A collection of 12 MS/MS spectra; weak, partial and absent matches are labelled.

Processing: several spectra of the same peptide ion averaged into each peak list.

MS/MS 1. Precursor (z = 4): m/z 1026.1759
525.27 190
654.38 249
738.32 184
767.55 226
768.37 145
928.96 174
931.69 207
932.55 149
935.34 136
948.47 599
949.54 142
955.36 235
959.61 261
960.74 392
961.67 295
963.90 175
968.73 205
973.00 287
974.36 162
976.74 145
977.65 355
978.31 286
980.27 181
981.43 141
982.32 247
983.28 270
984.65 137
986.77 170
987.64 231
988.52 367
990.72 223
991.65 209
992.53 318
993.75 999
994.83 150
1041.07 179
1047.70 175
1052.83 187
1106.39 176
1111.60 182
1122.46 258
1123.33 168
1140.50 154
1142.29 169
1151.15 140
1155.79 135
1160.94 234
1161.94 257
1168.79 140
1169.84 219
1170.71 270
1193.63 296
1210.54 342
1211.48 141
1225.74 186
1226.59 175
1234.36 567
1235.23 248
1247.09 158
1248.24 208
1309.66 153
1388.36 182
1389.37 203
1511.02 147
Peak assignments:
| m/z | ion |
|---|---|
| 525.27 | y4+ |
| 654.38 | y5+ |
| 738.32 | b6+ |
| 767.55 | y6+ |
| 768.37 | y6+ M+1 |
| 948.47 | b8+ |
| 949.54 | b8+ M+1 |
| 990.72 | y16++ |
| 1047.70 | y17++ |
| 1111.60 | b9+ |
| 1142.29 | b18++ |
| 1169.84 | y19++ |
| 1210.54 | y10+ |
| 1211.48 | y10+ M+1 |
| 1234.36 | y20++ |
| 1248.24 | b20-H3PO4++ |
| 1309.66 | y11+ |
Peptide: YVDMNDPIYDS(ph)EIEDENC(cam)FYTVVNAEEIEYSQK
Estimated probability: 80%
Could also be: something unlisted (confidence 20%)

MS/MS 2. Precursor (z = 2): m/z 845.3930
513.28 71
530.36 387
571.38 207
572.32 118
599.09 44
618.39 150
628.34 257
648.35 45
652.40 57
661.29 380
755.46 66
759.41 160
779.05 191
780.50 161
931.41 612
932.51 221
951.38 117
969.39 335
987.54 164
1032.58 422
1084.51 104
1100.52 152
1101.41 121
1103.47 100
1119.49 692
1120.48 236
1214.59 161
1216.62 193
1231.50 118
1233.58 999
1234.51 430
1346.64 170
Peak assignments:
| m/z | ion |
|---|---|
| 571.38 | b5+ |
| 759.41 | b7+ |
| 931.41 | y8+ |
| 932.51 | y8+ M+1 |
| 969.39 | b9-NH3+ |
| 1032.58 | y9+ |
| 1100.52 | b10+ |
| 1101.41 | b10+ M+1 |
| 1119.49 | y10+ |
| 1120.48 | y10+ M+1 |
| 1214.59 | b11+ |
| 1216.62 | y11-NH3+ |
| 1233.58 | y11+ |
| 1234.51 | y11+ M+1 |
| 1346.64 | y12+ |
Peptide: NNDINSTNINNTNNK
Estimated probability: 99%
Could also be: none found
Backbone bonds with an ion: 7 of 14

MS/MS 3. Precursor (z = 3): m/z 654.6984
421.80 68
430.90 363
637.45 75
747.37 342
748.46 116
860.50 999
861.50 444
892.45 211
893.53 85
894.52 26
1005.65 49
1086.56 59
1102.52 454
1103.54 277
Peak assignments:
| m/z | ion |
|---|---|
| 421.80 | b8-H2O++ |
| 430.90 | b8++ |
| 747.37 | b7+ |
| 748.46 | b7+ M+1 |
| 860.50 | b8+ |
| 861.50 | b8+ M+1 |
| 892.45 | y7+ |
| 893.53 | y7+ M+1 |
| 1005.65 | y8+ |
| 1102.52 | y9+ |
| 1103.54 | y9+ M+1 |
Peptide: RYITVGGIPLQEFINNK
Estimated probability: 90%
Could also be: none found
Backbone bonds with an ion: 4 of 16

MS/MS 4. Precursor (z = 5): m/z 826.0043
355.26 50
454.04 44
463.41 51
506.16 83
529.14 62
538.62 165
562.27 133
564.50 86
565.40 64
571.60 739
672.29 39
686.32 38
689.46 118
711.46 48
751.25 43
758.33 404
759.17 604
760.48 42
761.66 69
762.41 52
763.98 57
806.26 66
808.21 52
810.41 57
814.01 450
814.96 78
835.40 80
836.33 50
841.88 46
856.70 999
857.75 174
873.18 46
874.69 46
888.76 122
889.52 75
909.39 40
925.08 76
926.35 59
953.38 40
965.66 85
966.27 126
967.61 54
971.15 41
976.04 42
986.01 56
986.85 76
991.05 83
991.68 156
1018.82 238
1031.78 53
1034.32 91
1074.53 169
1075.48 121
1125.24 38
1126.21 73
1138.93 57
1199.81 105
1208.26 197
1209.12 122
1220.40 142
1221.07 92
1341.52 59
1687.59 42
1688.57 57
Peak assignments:
| m/z | ion |
|---|---|
| 564.50 | b10++ |
| 571.60 | b15+++ |
| 686.32 | y5+ |
| 689.46 | b18+++ |
| 758.33 | b13++ |
| 814.01 | b21+++ |
| 856.70 | b15++ |
| 888.76 | b23+++ |
| 1074.53 | y8+ |
| 1075.48 | y8+ M+1 |
| 1138.93 | b20++ |
| 1220.40 | b21++ |
| 1687.59 | y13+ |
Peptide: RIGRFGYGYGPYQPVPEQPLYPQPYQPQYQQYTF
Estimated probability: 90%
Could also be: none found
Backbone bonds with an ion: 9 of 33

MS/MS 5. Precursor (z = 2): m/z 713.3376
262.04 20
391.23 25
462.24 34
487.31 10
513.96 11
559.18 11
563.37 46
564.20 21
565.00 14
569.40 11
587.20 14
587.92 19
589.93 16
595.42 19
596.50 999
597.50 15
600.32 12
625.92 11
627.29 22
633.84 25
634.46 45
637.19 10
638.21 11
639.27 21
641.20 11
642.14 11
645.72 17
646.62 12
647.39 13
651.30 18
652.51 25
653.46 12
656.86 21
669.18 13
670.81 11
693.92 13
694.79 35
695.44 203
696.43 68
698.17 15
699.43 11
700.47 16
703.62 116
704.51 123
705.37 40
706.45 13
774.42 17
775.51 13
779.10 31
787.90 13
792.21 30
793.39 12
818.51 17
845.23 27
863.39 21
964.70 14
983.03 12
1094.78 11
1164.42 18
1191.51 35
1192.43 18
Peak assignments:
| m/z | ion |
|---|---|
| 391.23 | y3+ |
| 462.24 | y4+ |
| 563.37 | y5+ |
| 564.20 | y5+ M+1 |
| 596.50 | y11++ |
| 634.46 | y6+ |
| 704.51 | parent-H2O++ |
| 792.21 | b7+ |
| 793.39 | b7+ M+1 |
| 845.23 | b8-H2O+ |
| 863.39 | b8+ |
| 1191.51 | y11+ |
| 1192.43 | y11+ M+1 |
Peptide: SFPEM(ox)LAATAESR
Estimated probability: 99%
Could also be: none found
Backbone bonds with an ion: 5 of 12

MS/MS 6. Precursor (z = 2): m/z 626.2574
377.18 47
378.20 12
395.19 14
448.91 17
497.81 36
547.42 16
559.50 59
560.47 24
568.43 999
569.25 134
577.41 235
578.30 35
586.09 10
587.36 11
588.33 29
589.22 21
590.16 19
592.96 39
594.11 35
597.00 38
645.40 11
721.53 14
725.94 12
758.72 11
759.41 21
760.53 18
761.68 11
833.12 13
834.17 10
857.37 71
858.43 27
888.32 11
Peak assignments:
| m/z | ion |
|---|---|
| 377.18 | b3-H2O+ |
| 497.81 | y8++ |
| 577.41 | parent-H3PO4++ |
| 759.41 | y7-H3PO4+ |
| 857.37 | y7+ |
| 858.43 | y7+ M+1 |
Peptide: EQHPDMS(ph)VTK
Estimated probability: 65%
Could also be: EQHPDMSVT(ph)K (confidence 25%)

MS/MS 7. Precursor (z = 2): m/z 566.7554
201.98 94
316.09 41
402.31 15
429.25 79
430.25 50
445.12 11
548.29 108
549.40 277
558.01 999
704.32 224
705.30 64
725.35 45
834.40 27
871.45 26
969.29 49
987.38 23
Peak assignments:
| m/z | ion |
|---|---|
| 201.98 | b2+ |
| 316.09 | b3+ |
| 429.25 | b4+ |
| 558.01 | parent-H2O++ |
| 704.32 | y5+ |
| 705.30 | y5+ M+1 |
| 725.35 | b7-H3PO4+ |
| 969.29 | b8-NH3+ |
Peptide: NSNIS(ph)NLYK
Estimated probability: 90%
Could also be: NSNISNLY(ph)K (confidence 5%)
Backbone bonds with an ion: 3 of 8

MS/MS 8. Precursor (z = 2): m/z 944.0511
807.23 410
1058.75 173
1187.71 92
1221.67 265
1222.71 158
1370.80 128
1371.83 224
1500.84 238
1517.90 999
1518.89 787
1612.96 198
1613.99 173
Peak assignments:
| m/z | ion |
|---|---|
| 807.23 | b14++ |
| 1058.75 | y9+ |
| 1221.67 | y10+ |
| 1222.71 | y10+ M+1 |
| 1370.80 | b12+ |
| 1500.84 | y13-NH3+ |
| 1517.90 | y13+ |
| 1518.89 | y13+ M+1 |
| 1612.96 | b14+ |
| 1613.99 | b14+ M+1 |
Peptide: LQKPAKYEEVALEIKK
Estimated probability: 90%
Could also be: none found
Backbone bonds with an ion: 5 of 15

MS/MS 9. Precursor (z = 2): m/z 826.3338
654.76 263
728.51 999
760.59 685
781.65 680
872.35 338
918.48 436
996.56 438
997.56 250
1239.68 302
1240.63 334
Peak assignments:
| m/z | ion |
|---|---|
| 654.76 | y11-H3PO4++ |
| 781.65 | y6+ |
| 872.35 | b8-H3PO4+ |
| 996.56 | y8+ |
| 997.56 | y8+ M+1 |
| 1239.68 | y10+ |
Peptide: NMS(ph)NENTVNYMVR
Estimated probability: 90%
Could also be: none found
Backbone bonds with an ion: 3 of 12

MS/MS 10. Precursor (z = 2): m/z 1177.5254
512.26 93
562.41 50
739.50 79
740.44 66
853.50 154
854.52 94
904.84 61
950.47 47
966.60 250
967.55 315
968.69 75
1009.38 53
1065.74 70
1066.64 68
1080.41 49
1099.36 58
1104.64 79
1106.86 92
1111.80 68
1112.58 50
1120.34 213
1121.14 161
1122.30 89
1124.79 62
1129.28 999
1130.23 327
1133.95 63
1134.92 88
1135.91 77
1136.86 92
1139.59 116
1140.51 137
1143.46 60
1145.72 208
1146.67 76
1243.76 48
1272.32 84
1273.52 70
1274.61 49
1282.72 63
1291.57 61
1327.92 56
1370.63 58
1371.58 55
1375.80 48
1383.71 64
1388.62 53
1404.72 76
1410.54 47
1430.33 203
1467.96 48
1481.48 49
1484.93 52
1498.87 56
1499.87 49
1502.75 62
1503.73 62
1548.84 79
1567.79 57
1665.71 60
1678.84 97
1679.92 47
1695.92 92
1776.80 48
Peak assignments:
| m/z | ion |
|---|---|
| 512.26 | y4+ |
| 562.41 | b5+ |
| 739.50 | y6+ |
| 853.50 | y7+ |
| 854.52 | y7+ M+1 |
| 966.60 | y8+ |
| 1065.74 | y9+ |
| 1104.64 | b10-H2O+ |
| 1370.63 | b12-H2O+ |
| 1388.62 | b12+ |
Peptide: YGDIIQSDTES(ph)VLNNIYDSK
Estimated probability: 50%
Could also be: YGDIIQSDT(ph)ESVLNNIYDSK (confidence 20%); YGDIIQS(ph)DTESVLNNIYDSK (confidence 15%)

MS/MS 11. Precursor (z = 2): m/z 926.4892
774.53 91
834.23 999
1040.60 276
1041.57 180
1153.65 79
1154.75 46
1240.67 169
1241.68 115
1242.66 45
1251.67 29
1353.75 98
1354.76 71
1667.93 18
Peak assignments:
| m/z | ion |
|---|---|
| 774.53 | y7+ |
| 834.23 | y15++ |
| 1040.60 | y9+ |
| 1041.57 | y9+ M+1 |
| 1153.65 | y10+ |
| 1154.75 | y10+ M+1 |
| 1240.67 | y11+ |
| 1241.68 | y11+ M+1 |
| 1353.75 | y12+ |
| 1354.76 | y12+ M+1 |
Peptide: GKPTDLSIHETAWGLAR
Estimated probability: 90%
Could also be: none found
Backbone bonds with an ion: 6 of 16
Taxon: Plasmodium falciparum

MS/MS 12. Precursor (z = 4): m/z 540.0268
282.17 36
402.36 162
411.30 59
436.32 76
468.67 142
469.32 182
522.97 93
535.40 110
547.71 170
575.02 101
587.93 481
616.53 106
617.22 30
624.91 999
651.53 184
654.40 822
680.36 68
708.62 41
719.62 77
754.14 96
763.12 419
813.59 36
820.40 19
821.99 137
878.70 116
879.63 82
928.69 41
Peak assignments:
| m/z | ion |
|---|---|
| 282.17 | b3-NH3+ |
| 402.36 | y4+ |
| 411.30 | y11+++ |
| 436.32 | b4+ |
| 535.40 | b5+ |
| 547.71 | y10++ |
| 575.02 | y15+++ |
| 587.93 | y16-H3PO4+++ |
| 616.53 | y11++ |
| 654.40 | y18-H3PO4+++ |
| 708.62 | b13-H3PO4++ |
| 763.12 | y14-H3PO4++ or y13++ |
| 821.99 | b14++ |
| 878.70 | b15++ |
| 928.69 | b17-H3PO4++ |
Peptide: VAQHVPT(ph)LHPHSEELVVGK
Estimated probability: 55%
Could also be: VAQHVPTLHPHS(ph)EELVVGK (confidence 45%)

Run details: Organism(s): Plasmodium falciparum. Fragmentation method: CID. Fragment tolerance: 0.5 m/z.